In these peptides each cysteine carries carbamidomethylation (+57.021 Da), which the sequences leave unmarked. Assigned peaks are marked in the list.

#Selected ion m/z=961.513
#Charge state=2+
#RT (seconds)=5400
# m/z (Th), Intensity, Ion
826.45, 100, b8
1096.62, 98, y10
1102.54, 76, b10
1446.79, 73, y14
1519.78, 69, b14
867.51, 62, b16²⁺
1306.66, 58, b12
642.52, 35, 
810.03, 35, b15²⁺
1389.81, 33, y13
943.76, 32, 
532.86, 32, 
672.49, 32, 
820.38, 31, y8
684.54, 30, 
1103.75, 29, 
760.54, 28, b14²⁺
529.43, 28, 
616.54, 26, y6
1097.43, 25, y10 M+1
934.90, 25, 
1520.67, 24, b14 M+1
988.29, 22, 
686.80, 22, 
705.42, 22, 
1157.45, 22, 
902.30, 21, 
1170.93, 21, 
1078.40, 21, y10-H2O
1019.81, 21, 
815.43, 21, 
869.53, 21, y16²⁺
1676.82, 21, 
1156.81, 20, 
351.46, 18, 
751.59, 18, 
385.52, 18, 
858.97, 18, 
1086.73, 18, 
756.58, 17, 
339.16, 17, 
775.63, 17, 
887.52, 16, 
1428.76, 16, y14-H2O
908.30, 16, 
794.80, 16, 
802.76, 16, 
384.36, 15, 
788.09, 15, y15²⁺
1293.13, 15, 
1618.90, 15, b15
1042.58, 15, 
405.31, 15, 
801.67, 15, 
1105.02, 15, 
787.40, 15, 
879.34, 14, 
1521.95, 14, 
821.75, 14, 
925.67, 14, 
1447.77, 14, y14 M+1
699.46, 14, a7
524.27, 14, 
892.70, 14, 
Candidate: AIYKGPPVFEGFNVVDGI (99%)
Modifications: none; Chemical formula: C92H136N20O25; Monoisotopic mass: 1920.9985 Da; Intensity explained: 50%; Backbone bonds with an ion: 10 of 17; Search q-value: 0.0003; Residues the ladder does not order: A1-I2, P6-V8, F9-E10, G11-F12, N13-V14, G17-I18

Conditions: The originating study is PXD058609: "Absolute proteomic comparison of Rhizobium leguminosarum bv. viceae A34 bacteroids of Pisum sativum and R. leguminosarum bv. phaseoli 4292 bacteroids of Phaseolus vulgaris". Conditions of this sample: material: root nodule bacteroids. The peptides result from digestion with trypsin. The mass spectrometer used was LTQ Orbitrap, with CID as the fragmentation method. MS2 resolution: low (0.5 m/z tolerance).